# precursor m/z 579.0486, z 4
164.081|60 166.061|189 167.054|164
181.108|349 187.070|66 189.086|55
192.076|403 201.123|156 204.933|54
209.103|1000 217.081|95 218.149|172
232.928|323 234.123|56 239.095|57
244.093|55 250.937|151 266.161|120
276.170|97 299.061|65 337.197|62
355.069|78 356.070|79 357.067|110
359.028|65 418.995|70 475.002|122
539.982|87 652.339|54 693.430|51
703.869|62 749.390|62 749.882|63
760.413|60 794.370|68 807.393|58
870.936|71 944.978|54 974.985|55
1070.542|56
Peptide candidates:
  AHKSEVAHRFKDLGEENFKA, 0.90
PTMs: none
Cleavages seen: 7 of 19
Taxon: Homo sapiens
Neutral mass: 2312.165 Da
Stretches of unproven order: A1-H2, S4-V6, A7-D12, G14-N17, K19-A20
Peak identities: 181.108 = a2, 187.070 = int GE, 189.086 = int SE-CO, 201.123 = y2-NH3, 209.103 = b2, 217.081 = int SE, 218.149 = y2, 244.093 = int EN, 266.161 = int HK, 276.170 = int FK, 337.197 = b3, 652.339 = b6, 703.869 = b12++, 760.413 = b13++, 794.370 = y7, 974.985 = b17++

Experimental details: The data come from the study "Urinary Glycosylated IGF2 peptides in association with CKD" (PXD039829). This one is from Homo sapiens. Urine from two healthy volunteers and eight chronic kidney disease patients was analysed by CE-MS/MS to identify naturally occurring O-linked glycopeptides, mainly from IGF2. The design is a small discovery set, with associations tested in a separate large urinary peptide database. Sample conditions: material: urine; method: CE-MS/MS, Orbitrap Velos, positive mode, HCD. No digest: the peptides were measured without adding a protease.